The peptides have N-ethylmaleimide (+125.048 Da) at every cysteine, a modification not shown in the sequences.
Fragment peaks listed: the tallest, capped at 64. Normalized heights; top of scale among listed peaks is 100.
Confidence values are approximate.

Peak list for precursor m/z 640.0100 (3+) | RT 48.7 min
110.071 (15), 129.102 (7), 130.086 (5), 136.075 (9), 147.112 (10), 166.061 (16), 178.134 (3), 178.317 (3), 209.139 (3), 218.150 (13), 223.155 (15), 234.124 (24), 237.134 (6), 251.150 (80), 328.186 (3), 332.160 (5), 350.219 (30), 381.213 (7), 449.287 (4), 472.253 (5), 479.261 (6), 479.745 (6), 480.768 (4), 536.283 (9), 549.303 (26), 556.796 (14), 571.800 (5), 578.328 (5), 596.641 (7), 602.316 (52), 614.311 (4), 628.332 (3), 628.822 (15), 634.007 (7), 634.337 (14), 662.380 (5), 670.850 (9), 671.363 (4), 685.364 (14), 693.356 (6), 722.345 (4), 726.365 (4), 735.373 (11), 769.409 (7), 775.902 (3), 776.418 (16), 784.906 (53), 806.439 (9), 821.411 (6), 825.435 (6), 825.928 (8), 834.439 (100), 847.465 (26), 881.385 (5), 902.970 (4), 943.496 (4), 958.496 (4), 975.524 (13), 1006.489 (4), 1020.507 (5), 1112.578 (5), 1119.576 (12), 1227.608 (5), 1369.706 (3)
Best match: LHVVEIDHQANLPAYAK
Probability correct: 0.99
PTMs: none
Elemental formula: C87H136N24O25
Monoisotopic mass: 1917.0108 Da
Error: -1.4 ppm
Intensity explained: 83%
Bond coverage: 15 of 16
Precursor neutral mass: 1917.008 Da
Residues whose order the peaks leave open: P13-A14
Annotated peaks: 834.439 [y15++], 251.150 [b2+], 784.906 [y14++], 602.316 [y16+++], 350.219 [b3+], 549.303 [y5+], 847.465 [y8+], 110.071 [imm. H], 223.155 [a2+], 628.822 [b11++], 685.364 [b12++], 634.337 [precursor-NH3+++], 556.796 [y10++], 218.150 [y2+], 975.524 [y9+], 735.373 [y13++], 147.112 [y1+], 536.283 [b9++], 136.075 [imm. Y], 670.850 [y12++], 806.439 [b7+], 825.928 [y15-NH3++], 129.102 [y1-H2O+], 769.409 [b14++], 381.213 [y3+], 634.007 [precursor-H2O+++], 825.435 [y15-H2O++], 237.134 [internal HV], 472.253 [b8++], 1227.608 [y11+], 1112.578 [y10+], 130.086 [y1-NH3+], 578.328 [b5+], 662.380 [y6+], 332.160 [internal PAY], 571.800 [b10++], 958.496 [y9-NH3+], 449.287 [b4+], 943.496 [b8+], 902.970 [y16++], 726.365 [y13-H2O++], 614.311 [y11++], 328.186 [internal VVE], 775.902 [y14-H2O++], 209.139 [internal HV-CO]

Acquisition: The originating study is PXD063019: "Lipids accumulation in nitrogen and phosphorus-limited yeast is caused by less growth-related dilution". The study covers Yarrowia lipolytica and Rhodotorula toruloides. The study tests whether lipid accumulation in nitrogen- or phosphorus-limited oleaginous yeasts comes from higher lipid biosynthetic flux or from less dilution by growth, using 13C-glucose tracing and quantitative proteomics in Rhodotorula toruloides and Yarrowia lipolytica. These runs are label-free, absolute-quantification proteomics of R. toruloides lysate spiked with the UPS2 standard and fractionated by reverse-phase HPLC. The sample: strain: IFO0880; material: cells; method: label-free data-dependent acquisition, Orbitrap Fusion Lumos. Digestion: trypsin. The data were collected using HCD fragmentation.